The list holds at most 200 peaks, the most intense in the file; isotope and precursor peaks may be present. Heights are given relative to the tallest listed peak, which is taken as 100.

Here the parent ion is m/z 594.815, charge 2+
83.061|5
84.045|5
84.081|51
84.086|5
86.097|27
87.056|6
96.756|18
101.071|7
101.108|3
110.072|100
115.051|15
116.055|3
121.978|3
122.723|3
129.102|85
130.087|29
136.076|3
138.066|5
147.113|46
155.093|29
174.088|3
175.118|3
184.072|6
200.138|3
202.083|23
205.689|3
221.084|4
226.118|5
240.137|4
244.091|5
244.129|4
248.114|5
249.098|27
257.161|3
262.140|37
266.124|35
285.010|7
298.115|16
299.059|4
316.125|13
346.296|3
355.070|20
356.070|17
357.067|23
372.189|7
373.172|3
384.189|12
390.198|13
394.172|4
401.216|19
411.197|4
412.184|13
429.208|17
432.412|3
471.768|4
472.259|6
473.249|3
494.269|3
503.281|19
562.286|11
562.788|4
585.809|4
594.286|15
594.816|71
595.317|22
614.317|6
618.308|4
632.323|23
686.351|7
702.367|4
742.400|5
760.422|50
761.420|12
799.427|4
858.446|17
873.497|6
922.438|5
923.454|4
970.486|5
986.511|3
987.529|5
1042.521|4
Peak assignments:
immonium E-H2O 84.05
immonium K-NH3 84.08
immonium L/I 86.10
a2+ 87.06
immonium Q 101.07
immonium K 101.11
b2+ 115.05
b2+ iso1 116.06
y1-H2O+ 129.10
y1-NH3+ 130.09
y1+ 147.11
a3+ 174.09
b3-H2O+ 184.07
b3+ 202.08
int(QD) 244.09
y2-H2O+ 244.13
y2+ 262.14
b4-H2O+ 298.12
b4+ 316.13
y3-H2O+ 372.19
y3-NH3+ 373.17
y3+ 390.20
a5+ 401.22
b5-H2O+ 411.20
b5-NH3+ 412.18
b5+ 429.21
y8++ 494.27
y4+ 503.28
p-H2O++ 585.81
p++ 594.82
p++ iso1 595.32
y5-H2O+ 614.32
y5+ 632.32
b7+ 686.35
y6-H2O+ 742.40
y6+ 760.42
y6+ iso1 761.42
b8+ 799.43
y7+ 873.50
y8+ 987.53
b10+ 1042.52
Rank 1: GGSNIKEIQDK [99%]
Modifications: none; Elemental formula: C49H85N15O19; Share of listed intensity explained: 61%; Backbone bonds with an ion: 9 of 10; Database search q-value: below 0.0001; Order not shown by the fragments: none

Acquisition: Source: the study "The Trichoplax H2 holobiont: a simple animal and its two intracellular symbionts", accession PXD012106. The sample originates from Trichoplax sp. H2. Conditions of this sample: material: whole animals. Protein digestion was performed with trypsin. Instrument: Q Exactive, HCD.